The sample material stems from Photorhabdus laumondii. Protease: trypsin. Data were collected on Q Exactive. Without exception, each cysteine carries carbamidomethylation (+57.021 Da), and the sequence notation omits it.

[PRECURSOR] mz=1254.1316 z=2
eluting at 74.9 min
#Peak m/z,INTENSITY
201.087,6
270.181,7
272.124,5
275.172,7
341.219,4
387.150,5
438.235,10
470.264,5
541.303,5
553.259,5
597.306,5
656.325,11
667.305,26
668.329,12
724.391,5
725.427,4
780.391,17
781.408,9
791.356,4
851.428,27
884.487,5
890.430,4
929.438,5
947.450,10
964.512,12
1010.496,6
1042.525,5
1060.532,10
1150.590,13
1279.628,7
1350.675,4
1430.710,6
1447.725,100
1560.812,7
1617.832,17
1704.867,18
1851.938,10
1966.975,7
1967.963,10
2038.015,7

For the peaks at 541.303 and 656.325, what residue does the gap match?
The spacing of 115.022 matches aspartate (D), whose residue mass is 115.027.

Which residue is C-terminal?
K = lysine.

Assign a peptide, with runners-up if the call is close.
1) LGVAEADFSGLPAEWLAINDYGAK	99%

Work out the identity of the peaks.
  1447.725 y13
  851.428 y8
  667.305 y6
  1704.867 y16
  1617.832 y15
  780.391 y7
  1150.590 y10
  964.512 y9
  656.325 b7
  947.450 b10
  1851.938 y17
  1967.963 y18+i
  1060.532 b11
  438.235 y4
  1560.812 y14
  270.181 b3
  1279.628 y11
  2038.015 y19
  275.172 y3
  1966.975 y18
  1430.710 y13-NH3
  1010.496 y19-H2O^2
  201.087 int AE
  553.259 y5
  1042.525 b11-H2O
  929.438 b10-H2O
  541.303 b6
  597.306 int PAEWL
  470.264 b5
  387.150 int AEAD
  272.124 int AEA
  890.430 b9
  341.219 b4
  1350.675 y12

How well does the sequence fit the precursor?
Calculated m/z 1254.1263 implies an error of +4.2 ppm.

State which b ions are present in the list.
b3, b4, b5, b6, b7, b9, b10 and b11.